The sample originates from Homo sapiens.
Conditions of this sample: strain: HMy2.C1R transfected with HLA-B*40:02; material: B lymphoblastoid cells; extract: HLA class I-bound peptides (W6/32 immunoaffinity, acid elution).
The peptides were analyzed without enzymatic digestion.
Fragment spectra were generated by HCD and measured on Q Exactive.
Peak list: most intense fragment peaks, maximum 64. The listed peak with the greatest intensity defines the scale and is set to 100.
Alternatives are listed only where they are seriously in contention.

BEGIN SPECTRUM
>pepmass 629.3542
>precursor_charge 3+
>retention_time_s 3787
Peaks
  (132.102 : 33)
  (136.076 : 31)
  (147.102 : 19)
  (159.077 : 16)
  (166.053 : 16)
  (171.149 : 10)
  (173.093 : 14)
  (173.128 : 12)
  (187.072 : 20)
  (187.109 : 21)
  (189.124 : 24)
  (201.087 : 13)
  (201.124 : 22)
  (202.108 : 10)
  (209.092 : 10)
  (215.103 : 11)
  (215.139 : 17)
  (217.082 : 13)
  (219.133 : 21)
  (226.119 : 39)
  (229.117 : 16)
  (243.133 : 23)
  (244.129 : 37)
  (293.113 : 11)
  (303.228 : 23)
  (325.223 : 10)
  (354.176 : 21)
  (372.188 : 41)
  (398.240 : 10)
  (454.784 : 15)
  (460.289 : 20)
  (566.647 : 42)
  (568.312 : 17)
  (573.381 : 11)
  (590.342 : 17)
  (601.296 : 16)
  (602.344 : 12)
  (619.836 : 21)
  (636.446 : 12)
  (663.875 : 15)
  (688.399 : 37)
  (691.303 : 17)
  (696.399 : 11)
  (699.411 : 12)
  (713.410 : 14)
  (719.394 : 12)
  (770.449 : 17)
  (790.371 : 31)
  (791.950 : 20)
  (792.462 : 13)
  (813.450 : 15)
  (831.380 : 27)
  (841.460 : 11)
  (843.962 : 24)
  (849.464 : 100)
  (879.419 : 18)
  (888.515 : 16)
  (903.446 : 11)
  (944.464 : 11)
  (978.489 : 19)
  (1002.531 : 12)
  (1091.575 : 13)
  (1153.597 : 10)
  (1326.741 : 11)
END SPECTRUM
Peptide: DKQPVKVLVGKNFEDVA [firm, 99%]
Explained intensity: 34% | Backbone bonds with an ion: 9 of 16 | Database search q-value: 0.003 | Taxon: Homo sapiens
Interpreted peaks: b15(2+) (849.464), b3 (372.188), b2-H2O (226.119), b2 (244.129), y2 (189.124), b3-H2O (354.176), b14(2+) (791.950), y9 (978.489), y8 (879.419), b5 (568.312), y15-NH3(2+) (813.450), b8(2+) (454.784), y10 (1091.575), PVKVLV internal (636.446), b6 (696.399), b7(2+) (398.240), PVK internal (325.223)